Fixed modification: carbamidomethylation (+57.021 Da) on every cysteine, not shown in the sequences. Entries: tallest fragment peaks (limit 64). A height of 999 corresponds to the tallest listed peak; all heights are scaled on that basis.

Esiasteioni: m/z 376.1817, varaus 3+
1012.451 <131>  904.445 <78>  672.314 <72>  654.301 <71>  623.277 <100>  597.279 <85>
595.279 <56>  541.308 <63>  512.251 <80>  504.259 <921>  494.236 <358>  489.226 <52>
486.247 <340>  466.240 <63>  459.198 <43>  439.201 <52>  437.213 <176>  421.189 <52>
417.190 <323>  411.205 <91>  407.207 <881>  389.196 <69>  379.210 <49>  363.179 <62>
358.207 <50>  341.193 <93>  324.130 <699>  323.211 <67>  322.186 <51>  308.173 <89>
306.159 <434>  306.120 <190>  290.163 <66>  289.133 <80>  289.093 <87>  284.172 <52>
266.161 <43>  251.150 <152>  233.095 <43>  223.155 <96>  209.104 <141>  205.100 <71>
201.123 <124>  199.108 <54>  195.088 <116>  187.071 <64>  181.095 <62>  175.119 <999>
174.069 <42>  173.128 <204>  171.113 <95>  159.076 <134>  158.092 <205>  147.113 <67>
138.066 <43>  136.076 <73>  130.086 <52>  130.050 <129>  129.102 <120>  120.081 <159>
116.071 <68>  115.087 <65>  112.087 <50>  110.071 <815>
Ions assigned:
y1 +R 175.119
y2 +M 306.159
y3 +T 407.207
y4 +P 504.259
b2 +DA 187.071
b3 +H 324.130
b4 +L 437.213
b5 +G 494.236
b6 +E 623.277
y1-17 158.092
y2-17 289.133
y3-18 389.196
y4-18 486.247
y6-18 672.314
b3-18 306.120
a2 159.076
a5 466.240
a6 595.279
int(LG) 171.113
int(PT-18) 181.095
int(PT) 199.108
int(TM-28) 205.100
int(AH) 209.104
int(HL-28) 223.155
int(TM) 233.095
int(HL) 251.150
int(HLG) 308.173
int(AHL) 322.186
int(AHLG) 379.210
imm. H 110.071
imm. R-17 112.087
Proposed peptides:
1. DAHLGEPTMR, 0.99
Chemical formula: C46H75N15O16S
Calculated monoisotopic mass: 1125.5237 Da
Mass error: -0.4 ppm
Observed mass: 1125.523 Da
Residues the ladder does not order: D1-A2

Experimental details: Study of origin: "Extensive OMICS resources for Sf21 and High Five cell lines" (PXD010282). Organisms in this study: Spodoptera frugiperda and Trichoplusia ni. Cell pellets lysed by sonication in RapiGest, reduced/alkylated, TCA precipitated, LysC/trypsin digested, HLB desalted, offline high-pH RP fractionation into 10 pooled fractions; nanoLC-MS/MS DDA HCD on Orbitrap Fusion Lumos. Recorded for this sample: strain: Sf21; material: cells; extract: tryptic peptides, high pH reversed-phase prefractionated; method: MaxQuant Andromeda peak list, HCD FTMS. Cleaved with trypsin. Fragment peaks have been charge-reduced to 1+ wherever their charge could be determined.